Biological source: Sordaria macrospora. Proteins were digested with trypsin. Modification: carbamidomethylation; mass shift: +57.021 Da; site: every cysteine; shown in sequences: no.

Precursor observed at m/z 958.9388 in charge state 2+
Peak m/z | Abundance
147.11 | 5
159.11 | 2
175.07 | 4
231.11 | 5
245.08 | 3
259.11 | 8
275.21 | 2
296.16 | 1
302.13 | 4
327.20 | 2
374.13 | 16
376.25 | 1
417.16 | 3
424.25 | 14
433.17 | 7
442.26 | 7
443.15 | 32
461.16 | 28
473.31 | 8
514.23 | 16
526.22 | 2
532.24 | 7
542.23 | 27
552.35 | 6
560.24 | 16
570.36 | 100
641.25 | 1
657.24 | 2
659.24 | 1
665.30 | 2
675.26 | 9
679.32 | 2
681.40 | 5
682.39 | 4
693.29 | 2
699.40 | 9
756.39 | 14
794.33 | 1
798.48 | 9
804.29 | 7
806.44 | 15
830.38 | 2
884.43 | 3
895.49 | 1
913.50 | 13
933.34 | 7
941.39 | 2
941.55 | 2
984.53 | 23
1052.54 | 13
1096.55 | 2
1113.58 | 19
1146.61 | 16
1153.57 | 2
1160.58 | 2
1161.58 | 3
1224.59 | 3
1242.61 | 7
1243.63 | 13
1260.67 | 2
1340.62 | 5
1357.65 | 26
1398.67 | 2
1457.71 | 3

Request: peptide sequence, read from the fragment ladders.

Neutral mass 1915.863 Da (precursor m/z 958.9388, 2+).

y series, reading in from the C-terminus, initial value water plus a proton (19.018):
y1 147.11: +128.09 = K
y2 275.21: +128.10 = K
y3 376.25: +101.04 = T
y4 473.31: +97.06 = P
y5 570.36: +97.05 = P
y6 699.40: +129.04 = E
y7 798.48: +99.08 = V
y8 913.50: +115.02 = D
y9 984.53: +71.03 = A
y10 1113.58: +129.05 = E
y11 1242.61: +129.03 = E
y12 1357.65: +115.04 = D
Step from the final y ion to the whole peptide (MH+): 559.22 = unidentified residues

Stepping through the b ions from the N-terminus, beginning from a proton (1.007):
b2 259.11: +258.10 = tentatively E + E
b3 374.13: +115.02 = D
b4 461.16: +87.03 = S
b5 560.24: +99.08 = V
b6 675.26: +115.02 = D
b7 804.29: +129.03 = E
b8 933.34: +129.05 = E

Sequence with mass gaps: (258.10 Da)DSVDEEADVEPPTKK.

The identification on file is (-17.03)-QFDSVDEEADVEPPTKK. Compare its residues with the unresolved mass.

258.10 Da is (-17.03)-QF, whose residues add up to 258.100.
Total: 1915.869 Da calculated, 1915.863 Da from the precursor.

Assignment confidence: 0.99
Peak labels: {"570.36": "y5", "443.15": "b4-H2O", "461.16": "b4", "542.23": "b5-H2O", "1357.65": "y12", "984.53": "y9", "1113.58": "y10", "374.13": "b3", "560.24": "b5", "424.25": "int PPTK", "913.50": "y8", "798.48": "y7", "699.40": "y6", "675.26": "b6", "259.11": "b2", "473.31": "y4", "804.29": "b7", "1242.61": "y11", "433.17": "a4", "532.24": "a5", "933.34": "b8", "552.35": "y5-H2O", "147.11": "y1", "1340.62": "y12-NH3", "231.11": "a2", "302.13": "int DSV", "1224.59": "y11-H2O", "245.08": "int DE", "417.16": "int DSVD", "657.24": "b6-H2O", "679.32": "y12^2", "327.20": "int PTK", "1096.55": "y10-NH3", "275.21": "y2", "895.49": "y8-H2O", "296.16": "int PPT", "376.25": "y3"}